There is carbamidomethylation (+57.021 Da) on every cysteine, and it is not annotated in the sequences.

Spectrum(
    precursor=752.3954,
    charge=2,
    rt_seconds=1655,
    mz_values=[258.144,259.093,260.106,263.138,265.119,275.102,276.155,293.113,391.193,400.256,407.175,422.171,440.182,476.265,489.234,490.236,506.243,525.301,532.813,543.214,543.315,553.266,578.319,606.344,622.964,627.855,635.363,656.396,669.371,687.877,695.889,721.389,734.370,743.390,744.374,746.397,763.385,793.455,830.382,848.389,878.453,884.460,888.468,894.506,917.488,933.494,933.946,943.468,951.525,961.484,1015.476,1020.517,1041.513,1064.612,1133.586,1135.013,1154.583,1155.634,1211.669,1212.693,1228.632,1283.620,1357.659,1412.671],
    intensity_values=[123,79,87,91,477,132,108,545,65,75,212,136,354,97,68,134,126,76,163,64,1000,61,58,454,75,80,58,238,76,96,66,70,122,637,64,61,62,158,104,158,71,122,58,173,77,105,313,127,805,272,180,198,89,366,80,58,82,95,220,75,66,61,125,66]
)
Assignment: EYFLGTHLPGLEK, 99%
PTMs: none
Calculated monoisotopic mass: 1502.7769 Da
Intensity explained: 67%
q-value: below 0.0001
Species: Myxococcus xanthus
Measured neutral mass: 1502.776 Da
Residues the ladder does not order: P9-L11
Labelled peaks: y2-H2O = 258.144, a2 = 265.119, b2-H2O = 275.102, y2 = 276.155, b2 = 293.113, b3-H2O = 422.171, b3 = 440.182, y9++ = 476.265, y5-H2O = 525.301, y10++ = 532.813, y5 = 543.315, b4 = 553.266, y11++ = 606.344, y6 = 656.396, y12++ = 687.877, precursor-H2O++ = 743.390, y7 = 793.455, b7-H2O = 830.382, b7 = 848.389, y8 = 894.506, b8-H2O = 943.468, y9 = 951.525, b8 = 961.484, y10 = 1064.612, y11 = 1211.669, b11 = 1228.632, b12 = 1357.659

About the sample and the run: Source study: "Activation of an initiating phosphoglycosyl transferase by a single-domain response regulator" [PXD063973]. Taxon: Myxococcus xanthus DK 1622. The study asks how the phosphorylated single-domain response regulator EpsW activates exopolysaccharide biosynthesis in Myxococcus xanthus. It compares whole-cell proteomes of an epsW deletion mutant and wild type, and uses MiniTurbo proximity labelling (mTurbo-EpsW versus an sfGFP-mTurbo control) in wild type, difE and difD difG mutant backgrounds to find EpsW interaction partners. Experimental condition: strain: DK1622 background; material: cells. The sample was digested using trypsin. Instrument: Orbitrap Exploris 480 (fragmentation by HCD).